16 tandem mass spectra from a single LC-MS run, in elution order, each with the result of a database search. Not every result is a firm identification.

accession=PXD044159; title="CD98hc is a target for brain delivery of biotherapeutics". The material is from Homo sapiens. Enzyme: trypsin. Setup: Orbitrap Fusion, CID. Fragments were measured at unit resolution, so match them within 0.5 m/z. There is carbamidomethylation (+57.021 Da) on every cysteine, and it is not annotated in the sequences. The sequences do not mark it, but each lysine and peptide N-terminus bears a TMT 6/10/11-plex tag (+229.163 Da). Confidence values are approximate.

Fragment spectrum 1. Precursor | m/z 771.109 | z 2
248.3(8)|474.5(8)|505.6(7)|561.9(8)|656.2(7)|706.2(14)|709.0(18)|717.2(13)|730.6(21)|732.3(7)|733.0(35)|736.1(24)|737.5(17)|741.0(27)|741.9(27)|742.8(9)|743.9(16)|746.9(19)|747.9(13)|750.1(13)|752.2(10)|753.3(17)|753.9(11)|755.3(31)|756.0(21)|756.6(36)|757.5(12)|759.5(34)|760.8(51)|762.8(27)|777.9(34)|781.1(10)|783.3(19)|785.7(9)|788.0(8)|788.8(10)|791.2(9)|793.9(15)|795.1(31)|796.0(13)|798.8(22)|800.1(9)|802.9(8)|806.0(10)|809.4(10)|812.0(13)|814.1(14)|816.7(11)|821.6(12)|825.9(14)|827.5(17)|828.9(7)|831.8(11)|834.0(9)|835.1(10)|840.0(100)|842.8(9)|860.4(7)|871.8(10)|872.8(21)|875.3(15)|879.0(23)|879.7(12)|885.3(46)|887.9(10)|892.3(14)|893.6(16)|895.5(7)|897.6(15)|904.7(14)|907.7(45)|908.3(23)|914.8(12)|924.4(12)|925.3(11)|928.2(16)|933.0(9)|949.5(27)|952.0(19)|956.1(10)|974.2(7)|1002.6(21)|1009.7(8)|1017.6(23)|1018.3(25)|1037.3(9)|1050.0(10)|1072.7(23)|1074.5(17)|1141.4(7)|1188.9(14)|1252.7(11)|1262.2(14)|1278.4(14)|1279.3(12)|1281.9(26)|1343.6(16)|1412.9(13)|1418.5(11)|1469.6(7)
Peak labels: -
Interpretation: unidentified

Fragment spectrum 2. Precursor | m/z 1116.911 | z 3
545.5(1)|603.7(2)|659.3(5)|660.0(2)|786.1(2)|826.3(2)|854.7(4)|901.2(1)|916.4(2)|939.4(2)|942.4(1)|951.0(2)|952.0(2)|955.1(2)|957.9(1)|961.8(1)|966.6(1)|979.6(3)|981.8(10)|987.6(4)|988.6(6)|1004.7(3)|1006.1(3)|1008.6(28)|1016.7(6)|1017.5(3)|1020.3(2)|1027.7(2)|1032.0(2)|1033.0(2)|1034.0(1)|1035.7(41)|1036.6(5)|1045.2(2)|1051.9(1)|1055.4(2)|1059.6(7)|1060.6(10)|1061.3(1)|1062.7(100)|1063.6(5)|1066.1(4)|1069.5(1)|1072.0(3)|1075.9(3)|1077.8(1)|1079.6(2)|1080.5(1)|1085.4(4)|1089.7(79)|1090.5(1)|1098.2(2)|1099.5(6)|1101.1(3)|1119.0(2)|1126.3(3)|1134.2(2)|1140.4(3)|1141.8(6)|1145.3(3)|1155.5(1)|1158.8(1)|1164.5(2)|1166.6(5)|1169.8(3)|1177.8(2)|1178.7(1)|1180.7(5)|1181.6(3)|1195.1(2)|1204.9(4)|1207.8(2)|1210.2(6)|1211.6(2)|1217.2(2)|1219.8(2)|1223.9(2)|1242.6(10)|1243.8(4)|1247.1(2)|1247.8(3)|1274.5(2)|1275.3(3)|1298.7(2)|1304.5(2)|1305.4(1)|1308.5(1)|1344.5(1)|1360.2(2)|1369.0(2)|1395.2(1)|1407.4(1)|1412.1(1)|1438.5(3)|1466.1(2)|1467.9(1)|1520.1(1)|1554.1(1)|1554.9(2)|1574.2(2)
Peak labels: -
Interpretation: not identified

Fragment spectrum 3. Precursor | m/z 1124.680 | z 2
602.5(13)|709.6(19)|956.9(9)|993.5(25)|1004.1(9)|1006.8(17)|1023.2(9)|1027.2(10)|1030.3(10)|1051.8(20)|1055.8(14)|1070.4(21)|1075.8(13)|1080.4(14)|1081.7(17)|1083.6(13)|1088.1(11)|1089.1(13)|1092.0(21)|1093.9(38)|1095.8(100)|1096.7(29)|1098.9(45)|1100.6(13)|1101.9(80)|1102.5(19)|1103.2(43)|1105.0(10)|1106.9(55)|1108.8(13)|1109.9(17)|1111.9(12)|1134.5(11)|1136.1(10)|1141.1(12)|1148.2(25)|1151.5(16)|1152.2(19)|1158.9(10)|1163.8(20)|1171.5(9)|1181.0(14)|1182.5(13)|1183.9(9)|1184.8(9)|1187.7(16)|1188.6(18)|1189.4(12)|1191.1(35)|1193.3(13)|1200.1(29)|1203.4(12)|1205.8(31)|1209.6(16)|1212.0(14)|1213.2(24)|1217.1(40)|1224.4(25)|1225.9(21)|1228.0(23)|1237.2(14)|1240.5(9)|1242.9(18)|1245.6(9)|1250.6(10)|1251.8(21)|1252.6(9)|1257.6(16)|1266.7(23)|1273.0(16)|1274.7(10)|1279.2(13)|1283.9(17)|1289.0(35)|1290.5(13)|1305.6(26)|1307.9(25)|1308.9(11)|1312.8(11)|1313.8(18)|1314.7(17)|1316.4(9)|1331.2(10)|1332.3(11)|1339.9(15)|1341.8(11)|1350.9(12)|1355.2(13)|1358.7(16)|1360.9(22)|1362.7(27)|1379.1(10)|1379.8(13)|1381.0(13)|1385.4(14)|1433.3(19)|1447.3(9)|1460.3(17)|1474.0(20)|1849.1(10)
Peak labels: -
Interpretation: no peptide assigned

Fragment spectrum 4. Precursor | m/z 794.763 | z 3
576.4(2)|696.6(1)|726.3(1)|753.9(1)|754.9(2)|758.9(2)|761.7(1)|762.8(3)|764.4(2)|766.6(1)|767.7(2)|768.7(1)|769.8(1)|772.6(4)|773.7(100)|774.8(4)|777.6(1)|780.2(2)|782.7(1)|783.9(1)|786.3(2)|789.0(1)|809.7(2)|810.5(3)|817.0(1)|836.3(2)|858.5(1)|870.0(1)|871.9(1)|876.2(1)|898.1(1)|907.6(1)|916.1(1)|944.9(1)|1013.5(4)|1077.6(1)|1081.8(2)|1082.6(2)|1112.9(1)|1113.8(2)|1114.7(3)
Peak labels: -
Interpretation: unassigned

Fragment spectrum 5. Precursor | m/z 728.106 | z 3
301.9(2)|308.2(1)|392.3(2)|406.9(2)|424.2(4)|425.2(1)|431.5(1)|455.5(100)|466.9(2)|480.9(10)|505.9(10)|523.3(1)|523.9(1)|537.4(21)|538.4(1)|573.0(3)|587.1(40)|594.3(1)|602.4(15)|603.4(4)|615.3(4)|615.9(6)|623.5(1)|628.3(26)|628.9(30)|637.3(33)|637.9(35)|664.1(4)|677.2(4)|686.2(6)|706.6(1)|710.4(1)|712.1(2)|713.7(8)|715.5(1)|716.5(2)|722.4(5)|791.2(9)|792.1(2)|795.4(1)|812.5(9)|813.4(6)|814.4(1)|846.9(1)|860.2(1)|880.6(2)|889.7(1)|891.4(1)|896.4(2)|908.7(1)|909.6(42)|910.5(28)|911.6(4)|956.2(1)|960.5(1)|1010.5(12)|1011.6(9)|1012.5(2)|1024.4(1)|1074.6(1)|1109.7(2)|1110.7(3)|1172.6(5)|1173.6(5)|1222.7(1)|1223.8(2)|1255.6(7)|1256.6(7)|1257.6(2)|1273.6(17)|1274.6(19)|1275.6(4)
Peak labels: -
Interpretation: no peptide assigned

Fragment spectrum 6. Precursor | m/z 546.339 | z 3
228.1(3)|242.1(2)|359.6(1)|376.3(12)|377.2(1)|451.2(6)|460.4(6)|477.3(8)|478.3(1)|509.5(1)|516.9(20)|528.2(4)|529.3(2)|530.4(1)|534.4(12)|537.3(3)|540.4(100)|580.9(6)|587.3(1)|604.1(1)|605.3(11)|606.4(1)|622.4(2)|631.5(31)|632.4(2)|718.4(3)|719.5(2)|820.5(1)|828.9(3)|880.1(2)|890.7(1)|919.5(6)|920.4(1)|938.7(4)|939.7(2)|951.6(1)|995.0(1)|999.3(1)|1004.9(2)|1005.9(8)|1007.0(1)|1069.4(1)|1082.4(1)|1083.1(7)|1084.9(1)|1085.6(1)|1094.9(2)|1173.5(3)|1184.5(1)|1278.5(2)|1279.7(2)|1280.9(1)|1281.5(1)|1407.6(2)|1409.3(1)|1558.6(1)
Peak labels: 376.3 y1, 477.3 y2, 605.3 y3, 718.4 y4, 820.5 b6, 919.5 b7, 516.9 b8(2+), 580.9 b9(2+), 631.5 b10(2+), 622.4 b10-H2O(2+), 528.2 a4, 540.4 parent-H2O(3+), 377.2 y1 M+1, 478.3 y2 M+1, 606.4 y3 M+1, 920.4 b7 M+1
Interpretation: VGGIYTVLQTK
Probability correct: 90%

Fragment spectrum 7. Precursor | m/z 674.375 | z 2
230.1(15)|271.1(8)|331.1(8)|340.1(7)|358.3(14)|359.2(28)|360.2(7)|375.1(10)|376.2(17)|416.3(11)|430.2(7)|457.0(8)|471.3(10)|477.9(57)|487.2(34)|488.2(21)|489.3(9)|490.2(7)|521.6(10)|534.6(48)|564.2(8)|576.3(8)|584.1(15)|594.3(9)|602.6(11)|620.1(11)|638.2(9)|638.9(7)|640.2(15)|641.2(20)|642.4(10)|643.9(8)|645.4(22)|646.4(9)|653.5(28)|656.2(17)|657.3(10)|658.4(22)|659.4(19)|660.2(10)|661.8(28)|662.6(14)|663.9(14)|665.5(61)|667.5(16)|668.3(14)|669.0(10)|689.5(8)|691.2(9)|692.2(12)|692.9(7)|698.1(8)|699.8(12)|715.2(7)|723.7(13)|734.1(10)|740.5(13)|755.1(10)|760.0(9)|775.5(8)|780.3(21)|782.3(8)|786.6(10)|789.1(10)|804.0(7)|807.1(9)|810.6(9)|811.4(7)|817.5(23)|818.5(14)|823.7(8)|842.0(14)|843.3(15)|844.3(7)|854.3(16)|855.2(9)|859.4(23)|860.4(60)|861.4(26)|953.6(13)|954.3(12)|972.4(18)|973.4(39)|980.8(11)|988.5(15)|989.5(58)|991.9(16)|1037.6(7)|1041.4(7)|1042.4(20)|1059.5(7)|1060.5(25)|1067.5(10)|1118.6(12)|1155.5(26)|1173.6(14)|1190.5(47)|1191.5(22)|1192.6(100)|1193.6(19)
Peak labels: -
Interpretation: no confident match

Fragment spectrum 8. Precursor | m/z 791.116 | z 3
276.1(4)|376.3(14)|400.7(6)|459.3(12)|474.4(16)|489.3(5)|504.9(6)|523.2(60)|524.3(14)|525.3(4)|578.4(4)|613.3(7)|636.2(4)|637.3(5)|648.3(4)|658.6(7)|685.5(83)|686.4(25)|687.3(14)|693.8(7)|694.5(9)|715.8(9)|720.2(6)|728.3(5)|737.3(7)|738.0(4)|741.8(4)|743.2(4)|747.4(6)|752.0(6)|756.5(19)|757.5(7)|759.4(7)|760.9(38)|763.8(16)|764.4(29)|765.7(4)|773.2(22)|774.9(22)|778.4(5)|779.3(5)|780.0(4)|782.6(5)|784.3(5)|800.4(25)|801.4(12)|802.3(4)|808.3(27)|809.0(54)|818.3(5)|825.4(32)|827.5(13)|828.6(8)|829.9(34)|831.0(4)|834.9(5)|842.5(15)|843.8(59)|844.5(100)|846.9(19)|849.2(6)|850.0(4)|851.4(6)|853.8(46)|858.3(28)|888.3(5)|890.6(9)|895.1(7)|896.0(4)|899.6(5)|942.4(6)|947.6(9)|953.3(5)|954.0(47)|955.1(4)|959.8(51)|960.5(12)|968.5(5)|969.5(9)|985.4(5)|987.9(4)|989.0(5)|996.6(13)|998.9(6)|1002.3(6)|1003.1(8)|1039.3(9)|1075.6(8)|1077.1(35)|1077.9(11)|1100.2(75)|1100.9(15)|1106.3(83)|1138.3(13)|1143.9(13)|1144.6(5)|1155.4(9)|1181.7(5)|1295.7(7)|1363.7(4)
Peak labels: 376.3 y1, 489.3 y2, 756.5 y5, 827.5 y6, 1363.7 y11, 800.4 y13(2+), 1155.4 b9, 578.4 b9(2+), 658.6 b10(2+), 773.2 b13(2+), 808.3 b14(2+), 763.8 b13-H2O(2+), 685.5 y4 or b5, 843.8 b15(2+) or y14(2+), 757.5 y5 M+1, 828.6 y6 M+1
Interpretation: VGADLSHVFCASAAAPVIK
Probability correct: 65%

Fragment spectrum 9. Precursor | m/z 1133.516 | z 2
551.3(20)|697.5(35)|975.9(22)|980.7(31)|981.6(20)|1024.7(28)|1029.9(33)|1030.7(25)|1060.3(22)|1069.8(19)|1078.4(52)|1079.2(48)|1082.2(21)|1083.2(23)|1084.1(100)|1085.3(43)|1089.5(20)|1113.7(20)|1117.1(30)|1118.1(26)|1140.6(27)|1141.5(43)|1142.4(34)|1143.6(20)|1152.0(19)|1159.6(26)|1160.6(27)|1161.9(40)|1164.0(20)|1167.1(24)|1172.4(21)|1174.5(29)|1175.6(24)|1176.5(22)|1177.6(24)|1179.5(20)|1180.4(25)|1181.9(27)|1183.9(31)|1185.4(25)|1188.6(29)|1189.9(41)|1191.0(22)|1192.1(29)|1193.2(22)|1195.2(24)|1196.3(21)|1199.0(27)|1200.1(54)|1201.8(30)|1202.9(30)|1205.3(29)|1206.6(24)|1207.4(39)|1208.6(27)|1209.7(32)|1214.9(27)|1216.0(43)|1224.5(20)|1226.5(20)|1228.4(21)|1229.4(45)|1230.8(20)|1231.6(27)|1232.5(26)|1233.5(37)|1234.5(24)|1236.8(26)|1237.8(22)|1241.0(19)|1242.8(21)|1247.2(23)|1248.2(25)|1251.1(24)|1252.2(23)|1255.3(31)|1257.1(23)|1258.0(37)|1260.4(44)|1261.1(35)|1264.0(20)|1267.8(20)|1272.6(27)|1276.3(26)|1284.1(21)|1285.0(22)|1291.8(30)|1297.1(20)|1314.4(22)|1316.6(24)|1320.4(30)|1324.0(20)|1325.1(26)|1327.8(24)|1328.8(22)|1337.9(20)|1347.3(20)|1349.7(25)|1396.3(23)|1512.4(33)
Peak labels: -
Interpretation: no reliable match

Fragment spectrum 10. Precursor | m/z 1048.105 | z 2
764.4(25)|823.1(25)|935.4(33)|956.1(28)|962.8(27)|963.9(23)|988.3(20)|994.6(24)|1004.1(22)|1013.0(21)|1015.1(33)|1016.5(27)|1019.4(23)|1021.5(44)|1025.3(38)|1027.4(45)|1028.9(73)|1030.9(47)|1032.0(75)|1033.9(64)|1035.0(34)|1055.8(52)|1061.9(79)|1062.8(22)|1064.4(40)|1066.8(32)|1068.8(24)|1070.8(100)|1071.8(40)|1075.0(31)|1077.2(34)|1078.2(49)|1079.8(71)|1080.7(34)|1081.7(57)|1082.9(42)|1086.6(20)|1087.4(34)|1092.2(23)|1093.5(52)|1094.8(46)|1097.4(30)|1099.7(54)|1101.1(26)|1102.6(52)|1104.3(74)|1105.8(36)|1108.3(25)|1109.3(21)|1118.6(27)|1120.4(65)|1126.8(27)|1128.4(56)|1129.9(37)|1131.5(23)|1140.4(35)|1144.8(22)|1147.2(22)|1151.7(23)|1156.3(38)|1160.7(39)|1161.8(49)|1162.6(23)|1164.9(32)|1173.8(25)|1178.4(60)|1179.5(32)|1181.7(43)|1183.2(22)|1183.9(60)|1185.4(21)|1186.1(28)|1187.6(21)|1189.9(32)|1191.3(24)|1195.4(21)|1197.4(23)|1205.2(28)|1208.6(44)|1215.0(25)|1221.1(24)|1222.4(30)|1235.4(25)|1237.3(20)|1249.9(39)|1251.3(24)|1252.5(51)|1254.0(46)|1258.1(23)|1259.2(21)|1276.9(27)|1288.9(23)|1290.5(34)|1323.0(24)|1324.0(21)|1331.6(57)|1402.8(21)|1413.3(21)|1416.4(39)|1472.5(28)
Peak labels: -
Interpretation: unknown

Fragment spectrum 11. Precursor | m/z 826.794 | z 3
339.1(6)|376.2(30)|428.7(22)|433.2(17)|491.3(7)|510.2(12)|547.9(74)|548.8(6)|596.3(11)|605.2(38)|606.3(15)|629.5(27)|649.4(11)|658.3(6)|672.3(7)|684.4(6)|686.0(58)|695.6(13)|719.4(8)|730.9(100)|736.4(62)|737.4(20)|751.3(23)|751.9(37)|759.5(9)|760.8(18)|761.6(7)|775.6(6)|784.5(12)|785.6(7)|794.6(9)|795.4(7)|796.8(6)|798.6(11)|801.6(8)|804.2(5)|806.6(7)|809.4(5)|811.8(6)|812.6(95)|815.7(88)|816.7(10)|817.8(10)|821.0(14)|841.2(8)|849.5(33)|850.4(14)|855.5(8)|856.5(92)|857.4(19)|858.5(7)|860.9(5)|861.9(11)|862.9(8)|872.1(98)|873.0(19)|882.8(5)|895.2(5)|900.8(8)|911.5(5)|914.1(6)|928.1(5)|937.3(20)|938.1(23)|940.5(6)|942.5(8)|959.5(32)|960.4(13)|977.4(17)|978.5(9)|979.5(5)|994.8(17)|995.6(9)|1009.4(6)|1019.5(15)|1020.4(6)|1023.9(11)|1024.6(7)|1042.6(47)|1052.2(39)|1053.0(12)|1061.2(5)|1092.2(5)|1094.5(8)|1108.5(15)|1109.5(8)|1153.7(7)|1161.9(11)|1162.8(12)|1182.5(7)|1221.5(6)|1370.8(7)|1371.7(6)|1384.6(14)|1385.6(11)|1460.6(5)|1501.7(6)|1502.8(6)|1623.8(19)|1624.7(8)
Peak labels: -
Interpretation: not identified

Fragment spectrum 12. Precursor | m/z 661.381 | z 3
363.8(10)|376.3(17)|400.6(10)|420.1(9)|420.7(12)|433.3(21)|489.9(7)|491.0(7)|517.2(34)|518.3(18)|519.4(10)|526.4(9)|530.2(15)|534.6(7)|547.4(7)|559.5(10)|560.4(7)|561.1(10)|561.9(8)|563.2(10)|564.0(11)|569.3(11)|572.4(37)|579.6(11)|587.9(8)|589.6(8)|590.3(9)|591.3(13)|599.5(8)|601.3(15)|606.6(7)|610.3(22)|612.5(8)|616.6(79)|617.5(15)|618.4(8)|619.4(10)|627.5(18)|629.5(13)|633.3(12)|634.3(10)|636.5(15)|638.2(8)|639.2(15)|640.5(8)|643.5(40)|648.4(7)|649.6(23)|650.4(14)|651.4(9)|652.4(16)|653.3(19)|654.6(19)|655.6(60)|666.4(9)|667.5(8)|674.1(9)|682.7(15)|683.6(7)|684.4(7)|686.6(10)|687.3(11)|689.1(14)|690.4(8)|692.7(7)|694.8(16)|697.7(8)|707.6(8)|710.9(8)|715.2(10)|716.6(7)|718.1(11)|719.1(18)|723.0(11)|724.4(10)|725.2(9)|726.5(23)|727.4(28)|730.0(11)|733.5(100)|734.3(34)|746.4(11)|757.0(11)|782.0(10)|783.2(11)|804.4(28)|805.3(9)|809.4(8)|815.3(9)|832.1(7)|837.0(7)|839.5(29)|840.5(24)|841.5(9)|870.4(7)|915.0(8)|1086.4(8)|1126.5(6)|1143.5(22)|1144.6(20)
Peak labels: -
Interpretation: no peptide assigned

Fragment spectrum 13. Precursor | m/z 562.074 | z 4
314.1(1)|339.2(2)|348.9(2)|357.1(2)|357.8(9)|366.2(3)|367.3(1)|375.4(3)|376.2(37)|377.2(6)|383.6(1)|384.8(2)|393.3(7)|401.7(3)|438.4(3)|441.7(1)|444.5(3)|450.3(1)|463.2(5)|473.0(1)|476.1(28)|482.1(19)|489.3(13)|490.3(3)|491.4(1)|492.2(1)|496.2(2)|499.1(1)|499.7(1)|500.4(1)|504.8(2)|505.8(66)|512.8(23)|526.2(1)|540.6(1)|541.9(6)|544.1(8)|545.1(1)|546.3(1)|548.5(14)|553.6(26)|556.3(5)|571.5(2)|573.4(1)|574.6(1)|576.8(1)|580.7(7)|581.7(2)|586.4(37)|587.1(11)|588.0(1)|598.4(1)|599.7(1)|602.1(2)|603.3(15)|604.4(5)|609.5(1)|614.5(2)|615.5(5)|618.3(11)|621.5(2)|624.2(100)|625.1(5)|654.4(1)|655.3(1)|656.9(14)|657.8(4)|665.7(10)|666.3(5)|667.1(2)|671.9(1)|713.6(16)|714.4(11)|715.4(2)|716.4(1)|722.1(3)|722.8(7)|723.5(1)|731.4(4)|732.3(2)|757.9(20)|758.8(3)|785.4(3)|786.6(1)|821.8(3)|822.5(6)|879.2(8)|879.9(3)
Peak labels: 376.2 y1, 489.3 y2, 603.3 y3, 731.4 y4, 541.9 b7(2+), 665.7 b9(2+), 757.9 b11(2+), 879.2 b13(2+), 656.9 b9-H2O(2+), 713.6 y10(2+) or b10-H2O(2+), 377.2 y1 M+1, 490.3 y2 M+1, 604.4 y3 M+1, 732.3 y4 M+1
Interpretation: HPQLDYVFTLAQNLK
Probability correct: 99%

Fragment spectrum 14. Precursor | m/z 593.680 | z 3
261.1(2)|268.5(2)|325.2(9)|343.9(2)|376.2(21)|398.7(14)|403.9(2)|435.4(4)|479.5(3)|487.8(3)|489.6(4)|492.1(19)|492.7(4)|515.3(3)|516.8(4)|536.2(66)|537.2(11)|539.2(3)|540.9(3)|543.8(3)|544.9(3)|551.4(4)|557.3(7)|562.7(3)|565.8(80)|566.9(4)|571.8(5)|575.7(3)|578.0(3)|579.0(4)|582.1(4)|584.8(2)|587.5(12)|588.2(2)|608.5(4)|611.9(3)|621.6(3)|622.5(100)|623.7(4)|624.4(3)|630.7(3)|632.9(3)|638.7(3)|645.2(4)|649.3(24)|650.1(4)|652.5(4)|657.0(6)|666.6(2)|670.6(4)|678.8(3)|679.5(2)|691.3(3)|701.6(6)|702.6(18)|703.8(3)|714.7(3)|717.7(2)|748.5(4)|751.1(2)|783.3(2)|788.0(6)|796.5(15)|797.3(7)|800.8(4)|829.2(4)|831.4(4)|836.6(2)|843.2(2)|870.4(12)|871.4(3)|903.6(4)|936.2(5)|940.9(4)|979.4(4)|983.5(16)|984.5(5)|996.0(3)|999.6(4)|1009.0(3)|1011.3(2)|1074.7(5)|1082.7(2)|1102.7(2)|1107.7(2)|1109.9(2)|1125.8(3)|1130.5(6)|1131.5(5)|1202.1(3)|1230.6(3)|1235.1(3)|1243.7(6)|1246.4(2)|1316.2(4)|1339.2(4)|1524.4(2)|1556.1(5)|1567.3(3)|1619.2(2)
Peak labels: 376.2 y1, 536.2 y2, 649.3 y3, 325.2 y3(2+), 796.5 y4, 398.7 y4(2+), 870.4 b7, 983.5 b8, 492.1 b8(2+), 565.8 b9(2+), 1243.7 b10, 622.5 b10(2+), 702.6 b11(2+), 537.2 y2 M+1, 650.1 y3 M+1, 797.3 y4 M+1, 871.4 b7 M+1, 984.5 b8 M+1
Interpretation: ALGNLGDIFICK
Probability correct: 99%

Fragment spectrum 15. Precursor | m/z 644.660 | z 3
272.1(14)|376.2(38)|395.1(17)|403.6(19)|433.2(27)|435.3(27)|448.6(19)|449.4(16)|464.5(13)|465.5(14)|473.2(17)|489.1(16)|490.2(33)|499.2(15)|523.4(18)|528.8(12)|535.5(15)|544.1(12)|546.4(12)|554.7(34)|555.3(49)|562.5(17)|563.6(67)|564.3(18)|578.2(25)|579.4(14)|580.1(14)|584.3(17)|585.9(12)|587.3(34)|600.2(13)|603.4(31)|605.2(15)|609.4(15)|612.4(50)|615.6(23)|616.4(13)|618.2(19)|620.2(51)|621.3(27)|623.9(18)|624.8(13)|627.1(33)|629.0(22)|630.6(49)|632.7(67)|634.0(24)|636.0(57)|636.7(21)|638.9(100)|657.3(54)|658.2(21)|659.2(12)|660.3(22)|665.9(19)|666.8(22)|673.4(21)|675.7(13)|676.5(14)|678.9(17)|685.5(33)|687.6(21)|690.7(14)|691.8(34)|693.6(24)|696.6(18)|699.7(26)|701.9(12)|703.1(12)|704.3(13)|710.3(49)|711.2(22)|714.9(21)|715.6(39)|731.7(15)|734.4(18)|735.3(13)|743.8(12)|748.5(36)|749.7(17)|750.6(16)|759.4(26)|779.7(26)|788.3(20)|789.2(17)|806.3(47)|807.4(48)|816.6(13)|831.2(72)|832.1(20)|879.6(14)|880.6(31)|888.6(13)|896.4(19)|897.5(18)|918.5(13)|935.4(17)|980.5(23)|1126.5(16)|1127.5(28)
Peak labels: 272.1 y2, 435.3 y3, 620.2 y5, 806.3 y6, 403.6 y6(2+), 935.4 y7, 710.3 b4, 896.4 b5, 1126.5 b7, 657.3 b8(2+), 831.2 b11(2+), 879.6 b12(2+), 490.2 b6-H2O(2+), 685.5 y10(2+) or b9(2+), 638.9 parent-H2O(3+), 621.3 y5 M+1, 711.2 b4 M+1
Interpretation: GYLFWTEWGQYPR
Probability correct: 99%

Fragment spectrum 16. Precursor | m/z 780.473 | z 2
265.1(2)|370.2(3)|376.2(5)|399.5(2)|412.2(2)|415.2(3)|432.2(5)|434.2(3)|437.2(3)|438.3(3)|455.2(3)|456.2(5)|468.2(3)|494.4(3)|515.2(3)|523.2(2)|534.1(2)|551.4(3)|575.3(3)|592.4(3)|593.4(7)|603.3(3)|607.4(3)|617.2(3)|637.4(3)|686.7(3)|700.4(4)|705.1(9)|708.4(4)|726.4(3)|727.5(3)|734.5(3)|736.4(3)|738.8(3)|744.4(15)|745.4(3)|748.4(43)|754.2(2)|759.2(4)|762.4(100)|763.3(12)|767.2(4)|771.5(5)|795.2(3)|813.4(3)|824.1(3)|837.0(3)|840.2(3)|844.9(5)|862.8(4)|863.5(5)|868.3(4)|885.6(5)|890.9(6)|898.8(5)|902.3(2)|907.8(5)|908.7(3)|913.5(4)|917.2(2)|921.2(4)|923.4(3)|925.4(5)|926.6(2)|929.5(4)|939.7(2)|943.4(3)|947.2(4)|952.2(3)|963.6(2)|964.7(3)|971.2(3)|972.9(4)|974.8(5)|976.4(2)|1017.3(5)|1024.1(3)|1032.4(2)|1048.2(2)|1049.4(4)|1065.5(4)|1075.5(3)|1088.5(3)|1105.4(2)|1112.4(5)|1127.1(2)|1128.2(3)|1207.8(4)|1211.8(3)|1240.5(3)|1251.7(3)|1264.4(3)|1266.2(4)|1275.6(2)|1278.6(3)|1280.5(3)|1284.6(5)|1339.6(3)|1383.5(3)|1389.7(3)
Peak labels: -
Interpretation: unknown